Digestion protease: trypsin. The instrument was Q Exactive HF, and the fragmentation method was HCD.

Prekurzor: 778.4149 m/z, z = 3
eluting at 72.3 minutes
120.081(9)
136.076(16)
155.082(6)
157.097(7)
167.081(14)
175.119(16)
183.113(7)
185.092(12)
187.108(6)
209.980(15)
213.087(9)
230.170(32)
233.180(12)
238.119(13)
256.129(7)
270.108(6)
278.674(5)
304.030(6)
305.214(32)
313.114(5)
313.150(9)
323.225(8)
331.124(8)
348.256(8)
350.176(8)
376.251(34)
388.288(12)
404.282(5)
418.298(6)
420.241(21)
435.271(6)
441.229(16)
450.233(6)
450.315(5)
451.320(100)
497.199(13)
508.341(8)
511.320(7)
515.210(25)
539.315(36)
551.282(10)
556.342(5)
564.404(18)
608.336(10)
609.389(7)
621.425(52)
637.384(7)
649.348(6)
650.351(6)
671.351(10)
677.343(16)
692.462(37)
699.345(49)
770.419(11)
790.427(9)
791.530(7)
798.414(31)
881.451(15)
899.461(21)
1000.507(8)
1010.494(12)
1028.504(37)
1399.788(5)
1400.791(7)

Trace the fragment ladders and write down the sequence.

The precursor appears at m/z 778.4149 with charge 3+; its neutral mass is 2332.223 Da.

The y series goes from the C-terminus, and its starting value is water plus a proton (19.018):
y1 451.320: +432.302 = K(+304.21)
y2 564.404: +113.084 = L/I
y3 621.425: +57.021 = G
y4 692.462: +71.037 = A
y5 791.530: +99.068 = V
How far from the last y ion to MH+? 1541.70 = a gap that this step does not resolve

b ions: N-terminus first, starting mass one proton (1.007):
b1 376.251: +375.244 = A with the terminal +304.21
b2 539.315: +163.064 = Y
b3 699.345: +160.030 = C(+57.02)
b4 798.414: +99.069 = V
b5 899.461: +101.047 = T
b6 1028.504: +129.043 = E

Between the cleavages of b 1028.504 and y 791.530, by the precursor mass: 514.20 = a gap that this step does not resolve

These singly charged ions give only part of the sequence: (+304.21)-AYC(+57.02)VTE<514.20>VAGLK(+304.21). Leu and Ile weigh the same, so both are written L.

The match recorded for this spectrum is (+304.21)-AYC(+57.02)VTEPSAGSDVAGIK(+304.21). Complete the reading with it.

514.20 = PSAGSD (calculated 514.202)
Its calculated mass is 2332.223 Da, and the precursor gives 2332.223.

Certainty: firm
Fragment assignments:
136.08: imm(Y)
157.10: int. PS-CO
167.08: int. PS-H2O
185.09: int. PS
238.12: int. PSA-H2O
256.13: int. PSA
305.21: tag ion
313.15: int. PSAG
331.12: int. AGSD
348.26: a1
376.25: b1
451.32: y1
511.32: a2
515.21: int. PSAGSD
539.32: b2
564.40: y2
621.43: y3
671.35: a3
692.46: y4
699.35: b3
770.42: a4
791.53: y5
798.41: b4
881.45: b5-H2O
899.46: b5
1000.51: a6
1010.49: b6-H2O
1028.50: b6